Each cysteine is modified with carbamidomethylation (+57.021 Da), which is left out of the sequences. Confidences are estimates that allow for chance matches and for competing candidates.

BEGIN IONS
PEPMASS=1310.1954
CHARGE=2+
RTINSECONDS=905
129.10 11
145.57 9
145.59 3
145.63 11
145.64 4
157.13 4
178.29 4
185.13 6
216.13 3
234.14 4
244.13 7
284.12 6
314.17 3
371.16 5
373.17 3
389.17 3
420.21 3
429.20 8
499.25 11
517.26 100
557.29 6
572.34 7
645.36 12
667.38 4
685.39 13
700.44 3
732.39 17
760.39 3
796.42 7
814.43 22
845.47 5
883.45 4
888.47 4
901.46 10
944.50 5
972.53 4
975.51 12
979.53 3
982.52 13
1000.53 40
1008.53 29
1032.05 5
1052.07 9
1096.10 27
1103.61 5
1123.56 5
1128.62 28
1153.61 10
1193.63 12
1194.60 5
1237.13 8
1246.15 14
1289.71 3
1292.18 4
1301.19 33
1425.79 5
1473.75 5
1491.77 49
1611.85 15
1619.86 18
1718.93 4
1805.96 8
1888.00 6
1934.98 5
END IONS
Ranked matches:
  ALEDKKESVKPSLADYLSKPGESK [99%]
Formula: C115H191N29O40
Mass error: -1.6 ppm
Backbone bonds with an ion: 19 of 23
Taxon: Mus musculus
Precursor neutral mass: 2618.376 Da
Ions assigned: y2 (234.14), y4 (420.21), y5 (517.26), y6 (645.36), y7 (732.39), y8 (845.47), y9 (1008.53), y10 (1123.56), y11 (1194.60), y14 (1491.77), y15 (1619.86), y16 (1718.93), y17 (1805.96), y19²⁺ (1032.05), y20²⁺ (1096.10), y21²⁺ (1153.61), b2 (185.13), b3 (314.17), b4 (429.20), b5 (557.29), b6 (685.39), b7 (814.43), b8 (901.46), b9 (1000.53), b10 (1128.62), b13 (1425.79), b15 (1611.85), b17 (1888.00), b17²⁺ (944.50), b19²⁺ (1052.07), b22²⁺ (1193.63), b23²⁺ (1237.13), y1-H2O (129.10), y2-H2O (216.13), y5-H2O (499.25), y14-H2O (1473.75), b6-H2O (667.38), b7-H2O (796.42), b8-H2O (883.45), b9-H2O (982.52), a2 (157.13), a9 (972.53), prec-H2O²⁺ (1301.19), DK internal (244.13), PGE internal (284.12), PGES internal (371.16), EDK internal (373.17)

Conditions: The sample originates from Mus musculus. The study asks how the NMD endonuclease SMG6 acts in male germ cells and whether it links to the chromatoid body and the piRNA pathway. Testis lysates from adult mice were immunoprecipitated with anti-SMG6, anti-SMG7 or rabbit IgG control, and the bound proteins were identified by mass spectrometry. Conditions of this sample: material: chromatoid body from testis; genotype: control (Smg6 floxed, Ngn3-Cre negative); extract: DDX4 immunoprecipitation (chromatoid body isolation). Digestion enzyme: trypsin. Mass spectrometer LTQ Orbitrap Elite, fragmentation HCD.